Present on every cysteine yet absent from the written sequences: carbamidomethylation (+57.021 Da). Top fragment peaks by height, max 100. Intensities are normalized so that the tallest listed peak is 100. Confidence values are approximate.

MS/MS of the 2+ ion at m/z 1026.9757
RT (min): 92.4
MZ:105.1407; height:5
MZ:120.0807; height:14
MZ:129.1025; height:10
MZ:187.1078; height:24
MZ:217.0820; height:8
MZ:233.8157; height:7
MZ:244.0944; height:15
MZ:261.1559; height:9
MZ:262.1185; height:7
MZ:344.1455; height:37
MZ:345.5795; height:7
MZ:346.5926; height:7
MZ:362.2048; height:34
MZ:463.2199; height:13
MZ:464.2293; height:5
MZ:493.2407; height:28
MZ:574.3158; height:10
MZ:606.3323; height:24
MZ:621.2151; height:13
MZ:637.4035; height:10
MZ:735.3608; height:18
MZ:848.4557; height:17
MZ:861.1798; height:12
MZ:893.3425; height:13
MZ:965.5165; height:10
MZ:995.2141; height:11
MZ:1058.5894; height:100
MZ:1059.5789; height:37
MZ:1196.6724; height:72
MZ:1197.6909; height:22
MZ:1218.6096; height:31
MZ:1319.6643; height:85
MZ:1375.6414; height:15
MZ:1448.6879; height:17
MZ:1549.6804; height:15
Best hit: IDDFNETCPLLELMTNK (90%)
Modifications: only the fixed ones
Chemical formula: C88H141N21O31S2
Theoretical neutral mass: 2051.9544 Da
Mass error: -8.5 ppm
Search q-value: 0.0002
Protein: Male fertility factor kl3 (kl-3, A8Y5B7)
Position in protein: 1445-1461
Stretches of unproven order: I1-D3, F4-N5, P9-L10, N16-K17
Matched peaks:
1058.5894	y(9)
1319.6643	y(11)
344.1455	b(3)
362.2048	y(3)
1218.6096	y(10)
493.2407	y(4)
606.3323	y(5)
735.3608	y(6)
848.4557	y(7)
1448.6879	y(12)
244.0944	internal-NE
120.0807	F immonium
129.1025	y(1)-H2O
261.1559	y(2)
262.1185	internal-FN

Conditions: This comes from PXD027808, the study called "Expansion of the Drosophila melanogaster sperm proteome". The sample was obtained from Drosophila melanogaster. Proteomic analysis of sperm isolated from seminal vesicles of Drosophila melanogaster males to expand the sperm proteome. Sperm came from 7-day-old virgin and mated males, about 300 males pooled per replicate, with two biological replicates per condition planned. The sample: strain: w1118; material: sperm from seminal vesicles; time: 7 days old; medium: cornmeal medium. Protein cleavage by trypsin. The data come from Q Exactive.